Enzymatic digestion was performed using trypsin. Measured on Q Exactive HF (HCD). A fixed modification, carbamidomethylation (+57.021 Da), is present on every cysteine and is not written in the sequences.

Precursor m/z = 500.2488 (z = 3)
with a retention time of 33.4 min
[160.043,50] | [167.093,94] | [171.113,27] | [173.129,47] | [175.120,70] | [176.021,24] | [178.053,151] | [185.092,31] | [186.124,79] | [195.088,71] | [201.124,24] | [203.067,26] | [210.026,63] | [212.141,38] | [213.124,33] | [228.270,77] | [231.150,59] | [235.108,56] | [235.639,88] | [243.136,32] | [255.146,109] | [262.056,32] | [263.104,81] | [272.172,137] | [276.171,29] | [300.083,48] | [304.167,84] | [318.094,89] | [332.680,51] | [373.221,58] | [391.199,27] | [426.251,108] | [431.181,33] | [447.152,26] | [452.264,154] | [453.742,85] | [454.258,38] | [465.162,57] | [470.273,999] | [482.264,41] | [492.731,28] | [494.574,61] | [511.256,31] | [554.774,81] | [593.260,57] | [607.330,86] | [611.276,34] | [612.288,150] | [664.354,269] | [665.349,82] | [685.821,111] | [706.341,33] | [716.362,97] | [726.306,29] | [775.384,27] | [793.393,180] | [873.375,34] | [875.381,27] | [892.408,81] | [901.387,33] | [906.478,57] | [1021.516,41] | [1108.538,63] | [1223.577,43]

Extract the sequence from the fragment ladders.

The precursor is at m/z 500.2488, its charge is 3+, and its neutral mass is 1497.725 Da.

Take water plus a proton (19.018) as the start and read the y series from the C-terminus:
y1 175.120: +156.102 = R
y2 272.172: +97.052 = P
y3 373.221: +101.049 = T
y4 470.273: +97.052 = P
y5 607.330: +137.057 = H
y6 664.354: +57.024 = G
y7 793.393: +129.039 = E
y8 906.478: +113.085 = L/I
y9 1021.516: +115.038 = D
y10 1108.538: +87.022 = S
y11 1223.577: +115.039 = D
Remaining mass between the last y ion and MH+: 275.15 = a gap consistent with F + K

b ions in order from the N-terminus, measured from a proton (1.007):
b2 276.171: +275.164 = a gap consistent with F + K
b3 391.199: +115.028 = D
b5 593.260: +202.061 = a gap consistent with A + M, or D + S
b6 706.341: +113.081 = L/I
b 892.408: +186.067 = a gap consistent with W, or A + D, or E + G

The steps fix [275.164 Da]DSDLEGHPTPR, where a mass stands for residues that they leave open. L = Leu or Ile.

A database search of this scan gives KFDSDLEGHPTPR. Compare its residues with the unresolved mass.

KF weighs 275.163, for the gap of 275.164.
Whole peptide: calculated 1497.721 Da, measured 1497.725.

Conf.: 0.99
Peak assignments:
y4+: 470.273
y6+: 664.354
y7+: 793.393
y4-H2O+: 452.264
y11++: 612.288
y2+: 272.172
y12++: 685.821
y2-NH3+: 255.146
int(GH-CO): 167.093
int(DSD): 318.094
y4++: 235.639
y5+: 607.330
y8++: 453.742
y5++: 304.167
b8+: 892.408
int(FD): 263.104
y10++: 554.774
int(GH): 195.088
y1+: 175.120
y10+: 1108.538
p-NH3+++: 494.574
y3+: 373.221
b5+: 593.260
int(FDSD): 465.162
y8+: 906.478
int(FD-CO): 235.108
y6++: 332.680
int(DSD-H2O): 300.083
y11+: 1223.577
y9+: 1021.516
int(DSDL): 431.181
b6+: 706.341
int(LE): 243.136
y9++: 511.256
b2+: 276.171
b8-NH3+: 875.381
y7-H2O+: 775.384
b3+: 391.199
int(DS): 203.067